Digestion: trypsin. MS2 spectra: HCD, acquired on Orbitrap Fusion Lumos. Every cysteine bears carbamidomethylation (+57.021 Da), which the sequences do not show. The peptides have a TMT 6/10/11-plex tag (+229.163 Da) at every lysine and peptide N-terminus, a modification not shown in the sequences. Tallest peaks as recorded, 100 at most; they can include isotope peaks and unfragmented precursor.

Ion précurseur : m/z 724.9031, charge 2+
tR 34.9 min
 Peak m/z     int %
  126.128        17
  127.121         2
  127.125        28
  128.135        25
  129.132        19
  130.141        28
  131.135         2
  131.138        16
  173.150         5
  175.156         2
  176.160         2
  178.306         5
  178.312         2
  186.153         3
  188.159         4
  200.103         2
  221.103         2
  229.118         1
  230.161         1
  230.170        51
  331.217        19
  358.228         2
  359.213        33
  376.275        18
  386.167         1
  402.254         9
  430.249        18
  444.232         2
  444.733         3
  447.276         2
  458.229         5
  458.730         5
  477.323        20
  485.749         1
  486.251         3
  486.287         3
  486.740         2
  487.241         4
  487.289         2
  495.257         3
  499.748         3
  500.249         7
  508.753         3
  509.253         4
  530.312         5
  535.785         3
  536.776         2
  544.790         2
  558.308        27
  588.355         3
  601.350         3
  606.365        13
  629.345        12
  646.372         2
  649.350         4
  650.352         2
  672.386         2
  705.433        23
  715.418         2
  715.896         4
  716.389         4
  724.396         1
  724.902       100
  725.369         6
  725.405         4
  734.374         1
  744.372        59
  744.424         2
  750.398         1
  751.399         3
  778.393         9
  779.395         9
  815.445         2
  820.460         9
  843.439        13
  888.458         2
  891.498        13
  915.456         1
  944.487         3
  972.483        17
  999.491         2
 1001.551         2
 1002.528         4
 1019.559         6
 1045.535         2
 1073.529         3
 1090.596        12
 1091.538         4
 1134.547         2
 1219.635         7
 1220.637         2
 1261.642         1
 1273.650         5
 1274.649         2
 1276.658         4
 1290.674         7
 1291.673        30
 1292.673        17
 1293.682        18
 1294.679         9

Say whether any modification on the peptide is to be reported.
No modification to report.

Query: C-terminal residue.
It is lysine (K).

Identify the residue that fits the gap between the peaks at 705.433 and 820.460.
Observed 115.027, residue mass 115.027, matched to aspartate (D).

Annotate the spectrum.
reporter ion at 126.128; reporter ion at 127.121; reporter ion at 127.125; reporter ion at 128.135; reporter ion at 129.132; reporter ion at 130.141; reporter ion at 131.135; reporter ion at 131.138; int AQ at 200.103; int VE at 229.118; tag ion at 230.170; a1 at 331.217; b1 at 359.213; y1 at 376.275; int AQAD at 386.167; a2 at 402.254; b2 at 430.249; y2 at 477.323; a3 at 530.312; b3 at 558.308; y3-H2O at 588.355; a4 at 601.350; y3 at 606.365; b4 at 629.345; y4 at 705.433; precursor-H2O++ at 715.896; precursor++ at 724.902; precursor++ isotope at 725.405; b5 at 744.372; a6 at 815.445; y5 at 820.460; b6 at 843.439; y6 at 891.498; a7 at 944.487; b7 at 972.483; y7-H2O at 1001.551; y7-NH3 at 1002.528; y7 at 1019.559; a8 at 1045.535; b8 at 1073.529; y8 at 1090.596

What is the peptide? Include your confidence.
EAQADVETK (99%)

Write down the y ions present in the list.
y1, y2, y3, y4, y5, y6, y7 and y8.

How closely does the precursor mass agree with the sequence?
Theory gives m/z 724.9035; the error is then -0.5 ppm.

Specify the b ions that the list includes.
b1, b2, b3, b4, b5, b6, b7 and b8.

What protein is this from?
1-phosphatidylinositol 4,5-bisphosphate phosphodiesterase beta-3 (Plcb3, P51432), residues 1047 to 1055.